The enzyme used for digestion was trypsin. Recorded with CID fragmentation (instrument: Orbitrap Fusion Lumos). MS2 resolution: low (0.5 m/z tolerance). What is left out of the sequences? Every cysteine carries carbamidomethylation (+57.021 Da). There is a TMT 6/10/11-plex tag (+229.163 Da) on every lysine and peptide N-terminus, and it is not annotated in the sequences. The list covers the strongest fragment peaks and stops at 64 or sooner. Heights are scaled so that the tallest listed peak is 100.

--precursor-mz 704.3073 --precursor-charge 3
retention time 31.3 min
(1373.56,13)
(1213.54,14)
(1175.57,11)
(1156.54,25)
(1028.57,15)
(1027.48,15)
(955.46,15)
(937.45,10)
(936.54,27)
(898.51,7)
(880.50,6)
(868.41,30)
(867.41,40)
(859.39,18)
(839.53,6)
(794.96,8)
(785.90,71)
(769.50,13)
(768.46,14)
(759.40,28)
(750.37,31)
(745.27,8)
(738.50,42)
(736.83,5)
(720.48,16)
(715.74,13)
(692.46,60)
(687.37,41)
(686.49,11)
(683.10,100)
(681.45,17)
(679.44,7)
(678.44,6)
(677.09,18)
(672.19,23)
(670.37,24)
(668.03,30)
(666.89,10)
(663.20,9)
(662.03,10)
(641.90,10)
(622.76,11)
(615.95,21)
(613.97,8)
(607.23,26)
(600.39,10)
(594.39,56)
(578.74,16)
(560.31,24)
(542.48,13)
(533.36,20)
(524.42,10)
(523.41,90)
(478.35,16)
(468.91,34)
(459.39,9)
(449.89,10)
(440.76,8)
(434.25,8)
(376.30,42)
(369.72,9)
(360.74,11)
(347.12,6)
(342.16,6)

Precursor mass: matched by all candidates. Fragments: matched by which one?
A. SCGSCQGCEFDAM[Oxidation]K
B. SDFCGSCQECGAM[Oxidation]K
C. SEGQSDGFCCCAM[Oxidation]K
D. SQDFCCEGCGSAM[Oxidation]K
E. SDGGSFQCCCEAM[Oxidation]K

D. The counts of b and y ions that match are 3 for A, 4 for B, 3 for C, 18 for D and 3 for E.

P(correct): 99%
Peak identities: y5++ 369.72, y1 376.30, b5++ 434.25, y6++ 449.89, y7++ 478.35, y2 523.41, y2 iso1 524.42, b3 560.31, b7++ 578.74, y3 594.39, b8++ 607.23, y9-H2O++ 613.97, y9++ 622.76, b9-H2O++ 678.44, a4 679.44, y4 681.45, b9++ 687.37, b10++ 715.74, y5-H2O 720.48, y5 738.50, b11-H2O++ 750.37, b11++ 759.40, b12-H2O++ 785.90, b12++ 794.96, a5 839.53, b13-H2O++ 859.39, b5 867.41, y6-H2O 880.50, y6 898.51, y7 955.46, b6 1027.48, b7 1156.54, b8 1213.54, b9 1373.56